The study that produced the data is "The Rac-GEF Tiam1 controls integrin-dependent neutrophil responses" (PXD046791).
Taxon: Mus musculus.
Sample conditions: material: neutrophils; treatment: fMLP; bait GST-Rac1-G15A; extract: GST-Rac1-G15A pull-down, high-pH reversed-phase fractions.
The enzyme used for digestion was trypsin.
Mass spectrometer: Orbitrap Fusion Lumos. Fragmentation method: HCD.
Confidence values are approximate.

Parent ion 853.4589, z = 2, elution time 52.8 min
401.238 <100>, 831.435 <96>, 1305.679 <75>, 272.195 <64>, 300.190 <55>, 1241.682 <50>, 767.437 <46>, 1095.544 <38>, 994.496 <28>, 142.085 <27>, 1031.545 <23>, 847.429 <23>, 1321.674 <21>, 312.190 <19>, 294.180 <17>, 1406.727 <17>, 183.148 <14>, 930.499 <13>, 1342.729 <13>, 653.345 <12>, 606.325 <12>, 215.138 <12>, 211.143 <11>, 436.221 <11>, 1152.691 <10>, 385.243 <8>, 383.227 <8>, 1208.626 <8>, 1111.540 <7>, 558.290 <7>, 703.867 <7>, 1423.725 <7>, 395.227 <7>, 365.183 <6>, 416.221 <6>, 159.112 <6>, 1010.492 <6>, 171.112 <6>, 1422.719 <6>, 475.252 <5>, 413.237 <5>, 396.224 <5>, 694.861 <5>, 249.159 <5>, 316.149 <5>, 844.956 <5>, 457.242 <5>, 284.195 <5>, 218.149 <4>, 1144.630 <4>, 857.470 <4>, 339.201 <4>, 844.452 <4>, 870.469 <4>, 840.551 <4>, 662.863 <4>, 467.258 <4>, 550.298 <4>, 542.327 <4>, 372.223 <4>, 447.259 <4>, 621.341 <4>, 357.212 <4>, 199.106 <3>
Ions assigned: 218.149 -> y2 | 365.183 -> y3 | 436.221 -> y4 | 606.325 -> y6 | 831.435 -> y8 | 416.221 -> y8++ | 994.496 -> y9 | 1095.544 -> y10 | 1208.626 -> y11 | 1305.679 -> y12 | 653.345 -> y12++ | 1406.727 -> y13 | 703.867 -> y13++ | 300.190 -> b2 | 401.238 -> b3 | 372.223 -> y4-CH4SO | 542.327 -> y6-CH4SO | 767.437 -> y8-CH4SO | 930.499 -> y9-CH4SO | 1031.545 -> y10-CH4SO | 1144.630 -> y11-CH4SO | 1241.682 -> y12-CH4SO | 621.341 -> y12-CH4SO++ | 1342.729 -> y13-CH4SO | 694.861 -> y13-H2O++ | 383.227 -> b3-H2O | 857.470 -> b7-H2O | 662.863 -> b12-NH3++ | 159.112 -> a1 | 272.195 -> a2 | 844.452 -> precursor-H2O++ | 171.112 -> GL internal | 183.148 -> PI-CO internal | 199.106 -> TP internal | 211.143 -> PI internal | 215.138 -> LT internal | 294.180 -> LTP-H2O internal | 312.190 -> LTP internal | 396.224 -> PQGL internal | 413.237 -> TPIT internal | 467.258 -> PQGLA internal | 475.252 -> PITY internal | 844.956 -> precursor-H2O++ M+1
Rank 1: K[Carboxymethyl]LTPITYPQGLAM[Oxidation]AK (0.70) / something else (0.30)
Neutral mass: 1704.903 Da